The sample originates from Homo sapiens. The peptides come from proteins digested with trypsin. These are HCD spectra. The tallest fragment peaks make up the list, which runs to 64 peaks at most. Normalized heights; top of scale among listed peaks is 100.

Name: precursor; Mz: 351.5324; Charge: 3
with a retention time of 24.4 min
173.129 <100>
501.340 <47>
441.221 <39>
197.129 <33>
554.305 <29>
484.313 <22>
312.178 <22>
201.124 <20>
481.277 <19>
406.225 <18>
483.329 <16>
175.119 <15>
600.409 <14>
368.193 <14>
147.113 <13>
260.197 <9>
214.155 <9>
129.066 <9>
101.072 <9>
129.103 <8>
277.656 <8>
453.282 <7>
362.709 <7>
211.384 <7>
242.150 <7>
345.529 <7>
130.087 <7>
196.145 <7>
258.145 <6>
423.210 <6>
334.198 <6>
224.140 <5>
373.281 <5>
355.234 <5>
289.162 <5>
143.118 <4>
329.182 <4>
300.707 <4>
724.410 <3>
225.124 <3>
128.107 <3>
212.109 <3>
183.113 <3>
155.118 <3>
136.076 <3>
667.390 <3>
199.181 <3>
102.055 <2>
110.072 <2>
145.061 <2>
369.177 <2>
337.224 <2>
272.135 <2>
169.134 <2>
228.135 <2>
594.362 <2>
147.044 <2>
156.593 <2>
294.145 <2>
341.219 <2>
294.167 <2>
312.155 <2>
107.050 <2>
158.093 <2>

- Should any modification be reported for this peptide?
  No, nothing to report.

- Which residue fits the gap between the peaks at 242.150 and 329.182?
  The step is 87.032; serine (S) has residue mass 87.032 and matches it.

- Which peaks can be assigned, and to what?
  441.221: y3, 554.305: y4, 312.178: y2, 481.277: b5-H2O, 406.225: y7^2, 175.119: y1, 368.193: b4-H2O, 214.155: a2, 101.072: a1, 277.656: y4^2, 362.709: y6^2, 242.150: b2, 345.529: p-H2O^3, 258.145: int ISG, 423.210: y3-H2O, 334.198: y5^2, 224.140: b2-H2O, 329.182: b3, 724.410: y6, 225.124: b2-NH3, 212.109: y3-H2O^2, 667.390: y5, 102.055: imm(E), 110.072: imm(H), 369.177: b4-NH3, 594.362: b6-H2O, 156.593: y2^2, 294.167: y2-H2O, 312.155: b3-NH3, 158.093: y1-NH3

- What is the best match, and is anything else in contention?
  - QISGLIEHR (99%)

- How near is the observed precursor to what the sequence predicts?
  Theory gives m/z 351.5331; the error is then -2.0 ppm.

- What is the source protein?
  Zinc finger protein 671 (ZNF671, Q8TAW3), residues 352 to 360.